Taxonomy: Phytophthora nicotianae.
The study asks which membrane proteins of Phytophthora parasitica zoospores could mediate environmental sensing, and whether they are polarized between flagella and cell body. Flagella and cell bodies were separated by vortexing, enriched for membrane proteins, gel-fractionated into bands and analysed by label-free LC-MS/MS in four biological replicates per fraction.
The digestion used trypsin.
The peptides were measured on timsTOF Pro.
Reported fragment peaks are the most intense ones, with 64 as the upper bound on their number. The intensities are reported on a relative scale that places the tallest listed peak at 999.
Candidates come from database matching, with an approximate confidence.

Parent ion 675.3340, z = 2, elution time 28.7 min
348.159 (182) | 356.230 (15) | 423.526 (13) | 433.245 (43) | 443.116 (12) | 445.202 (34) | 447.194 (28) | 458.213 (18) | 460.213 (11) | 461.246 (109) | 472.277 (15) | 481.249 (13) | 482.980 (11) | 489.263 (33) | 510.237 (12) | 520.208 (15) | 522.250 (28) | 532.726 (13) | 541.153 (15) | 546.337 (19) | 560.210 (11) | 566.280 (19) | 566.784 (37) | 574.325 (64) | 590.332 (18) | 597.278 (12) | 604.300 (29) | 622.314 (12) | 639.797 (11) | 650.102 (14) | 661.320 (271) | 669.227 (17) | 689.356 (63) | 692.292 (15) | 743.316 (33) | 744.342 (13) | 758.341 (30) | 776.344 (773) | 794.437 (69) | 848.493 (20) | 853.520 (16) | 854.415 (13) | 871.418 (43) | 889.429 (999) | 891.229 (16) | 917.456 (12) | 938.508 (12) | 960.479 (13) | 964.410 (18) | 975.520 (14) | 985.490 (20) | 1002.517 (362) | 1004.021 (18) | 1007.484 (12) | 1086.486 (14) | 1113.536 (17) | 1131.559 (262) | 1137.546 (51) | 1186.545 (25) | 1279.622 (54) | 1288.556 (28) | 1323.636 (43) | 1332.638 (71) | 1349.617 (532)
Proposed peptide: AFEILDGDDQVK [high]
Elemental formula: C59H92N14O22
Mass error: +1.8 ppm
Explained intensity: 70%
Backbone bonds with an ion: 7 of 11
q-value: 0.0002
Measured neutral mass: 1348.653 Da
Residues the ladder does not order: A1-F2, D9-K12
Fragment ions: y8 (889.429), y7 (776.344), y9 (1002.517), y6 (661.320), y10 (1131.559), b3 (348.159), b4 (461.246), b5 (574.325), b6 (689.356), y8-H2O (871.418), a4 (433.245), y4 (489.263), y7-H2O (758.341), y5 (604.300), b11-NH3 (1186.545), y9-NH3 (985.490), y10^2+ (566.280), y10-H2O (1113.536), y3-H2O (356.230), b10-H2O (1086.486)